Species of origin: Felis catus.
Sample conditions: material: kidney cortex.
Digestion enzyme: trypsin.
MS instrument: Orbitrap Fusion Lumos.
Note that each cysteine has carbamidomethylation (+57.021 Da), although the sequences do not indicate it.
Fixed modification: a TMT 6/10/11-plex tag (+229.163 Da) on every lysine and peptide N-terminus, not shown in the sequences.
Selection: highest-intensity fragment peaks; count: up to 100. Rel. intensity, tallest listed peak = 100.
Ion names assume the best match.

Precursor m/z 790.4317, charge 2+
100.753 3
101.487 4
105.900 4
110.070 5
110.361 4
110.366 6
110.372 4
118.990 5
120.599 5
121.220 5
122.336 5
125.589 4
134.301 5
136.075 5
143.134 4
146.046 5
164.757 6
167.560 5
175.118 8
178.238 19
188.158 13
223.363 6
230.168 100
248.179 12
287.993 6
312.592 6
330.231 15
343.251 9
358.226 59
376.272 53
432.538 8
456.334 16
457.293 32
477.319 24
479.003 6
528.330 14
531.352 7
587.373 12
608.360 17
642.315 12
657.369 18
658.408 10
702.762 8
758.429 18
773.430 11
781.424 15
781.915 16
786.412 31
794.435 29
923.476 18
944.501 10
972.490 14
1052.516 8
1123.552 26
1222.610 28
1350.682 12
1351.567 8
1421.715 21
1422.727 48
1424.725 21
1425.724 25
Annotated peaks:
  376.272 y1
  477.319 y2
  608.360 y3
  794.435 y4
  923.476 y5
  1052.516 y6
  1123.552 y7
  358.226 b1
  457.293 b2
  528.330 b3
  657.369 b4
  786.412 b5
  972.490 b6
  330.231 a1
  944.501 a6
  781.424 p-H2O^2+
  781.915 p-NH3^2+
  230.168 cleaved tag
Putative IDs:
- QVAEEWMTK	0.99
Chemical formula: C65[13C]8H116N14[15N]2O20S; Monoisotopic mass: 1578.8482 Da; Mass error: +0.4 ppm; Matched intensity: 53%; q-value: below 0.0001; Protein's organism: Felis catus; Observed mass: 1578.849 Da; Stretches of unproven order: none